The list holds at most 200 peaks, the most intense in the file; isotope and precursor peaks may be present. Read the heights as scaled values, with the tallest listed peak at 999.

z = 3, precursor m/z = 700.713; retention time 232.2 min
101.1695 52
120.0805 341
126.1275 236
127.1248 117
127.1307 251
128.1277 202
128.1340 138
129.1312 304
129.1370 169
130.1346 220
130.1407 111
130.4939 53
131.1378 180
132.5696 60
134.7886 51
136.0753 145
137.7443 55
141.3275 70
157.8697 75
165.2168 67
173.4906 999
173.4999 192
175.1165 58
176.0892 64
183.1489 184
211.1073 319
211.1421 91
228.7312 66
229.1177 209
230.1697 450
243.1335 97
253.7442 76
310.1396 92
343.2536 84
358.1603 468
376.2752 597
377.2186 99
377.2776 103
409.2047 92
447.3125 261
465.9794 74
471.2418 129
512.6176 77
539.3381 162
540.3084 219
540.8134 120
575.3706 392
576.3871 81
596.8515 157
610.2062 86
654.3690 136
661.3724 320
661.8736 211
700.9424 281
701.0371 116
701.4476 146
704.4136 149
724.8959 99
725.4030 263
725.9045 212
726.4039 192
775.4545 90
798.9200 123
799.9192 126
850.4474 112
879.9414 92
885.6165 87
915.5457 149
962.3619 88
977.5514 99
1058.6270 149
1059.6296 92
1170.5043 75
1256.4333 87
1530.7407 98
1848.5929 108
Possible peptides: {"(+42.01)-SVELEEALPLTTAEGAAK(+229.16)": "high"}
Calculated mass: 2099.1201 Da
Bond coverage: 9 of 17
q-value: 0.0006
Organism: Sus scrofa
Neutral mass: 2099.117 Da
Peak labels:
* 126.1275 = tag reporter
* 127.1248 = tag reporter
* 127.1307 = tag reporter
* 128.1277 = tag reporter
* 128.1340 = tag reporter
* 129.1312 = tag reporter
* 129.1370 = tag reporter
* 130.1346 = tag reporter
* 130.1407 = tag reporter
* 131.1378 = tag reporter
* 211.1073 = b2-H2O
* 229.1177 = b2
* 230.1697 = whole tag
* 358.1603 = b3
* 376.2752 = y1
* 377.2776 = y1 M+1
* 447.3125 = y2
* 471.2418 = b4
* 575.3706 = y4
* 704.4136 = y5
* 775.4545 = y6
* 977.5514 = y8

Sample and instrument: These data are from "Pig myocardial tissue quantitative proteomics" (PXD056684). Material from Sus scrofa domesticus was analysed. Sample details: strain: Large White; material: myocardial tissue. Protease for the digest: trypsin. Acquisition: HCD on Orbitrap Fusion.